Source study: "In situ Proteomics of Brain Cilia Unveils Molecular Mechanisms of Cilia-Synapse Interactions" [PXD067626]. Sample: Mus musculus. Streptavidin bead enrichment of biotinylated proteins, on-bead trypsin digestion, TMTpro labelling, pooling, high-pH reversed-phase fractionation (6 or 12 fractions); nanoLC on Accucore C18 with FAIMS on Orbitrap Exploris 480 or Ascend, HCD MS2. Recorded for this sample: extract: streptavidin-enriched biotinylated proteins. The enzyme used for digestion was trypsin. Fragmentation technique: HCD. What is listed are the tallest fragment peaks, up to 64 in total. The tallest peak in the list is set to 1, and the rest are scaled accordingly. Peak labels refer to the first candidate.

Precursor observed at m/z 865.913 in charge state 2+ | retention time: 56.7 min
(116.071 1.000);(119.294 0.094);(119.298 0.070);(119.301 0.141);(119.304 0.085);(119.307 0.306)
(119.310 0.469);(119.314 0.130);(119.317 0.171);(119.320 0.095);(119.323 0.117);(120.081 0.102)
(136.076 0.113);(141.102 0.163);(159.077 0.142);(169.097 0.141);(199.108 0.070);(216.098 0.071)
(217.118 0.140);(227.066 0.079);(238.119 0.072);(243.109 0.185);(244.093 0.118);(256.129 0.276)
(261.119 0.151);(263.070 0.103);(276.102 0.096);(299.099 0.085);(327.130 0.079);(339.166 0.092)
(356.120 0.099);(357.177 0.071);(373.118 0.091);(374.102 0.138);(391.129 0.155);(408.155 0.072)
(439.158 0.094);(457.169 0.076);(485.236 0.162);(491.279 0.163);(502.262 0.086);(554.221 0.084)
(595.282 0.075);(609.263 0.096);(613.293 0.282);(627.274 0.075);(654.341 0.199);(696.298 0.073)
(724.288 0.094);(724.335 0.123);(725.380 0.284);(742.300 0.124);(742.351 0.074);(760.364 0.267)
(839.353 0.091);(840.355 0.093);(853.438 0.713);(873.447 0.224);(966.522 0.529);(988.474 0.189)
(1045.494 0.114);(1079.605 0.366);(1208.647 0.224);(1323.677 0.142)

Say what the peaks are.
m/z 853.438: b5
m/z 966.522: b6
m/z 1079.605: b7
m/z 725.380: b4
m/z 1208.647: b8
m/z 654.341: b3
m/z 243.109: y2-H2O
m/z 491.279: b2
m/z 391.129: y3-NH3
m/z 261.119: y2
m/z 1323.677: b9
m/z 244.093: y2-NH3
m/z 136.076: Y immonium
m/z 408.155: y3

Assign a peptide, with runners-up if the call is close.
1) [TMTpro]-ADYAQLLEDM[Oxidation]QN	99%

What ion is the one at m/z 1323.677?
m/z 1323.677 is b9: the first 9 residues (ADYAQLLED), charge 1+.

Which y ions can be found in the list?
y2 and y3.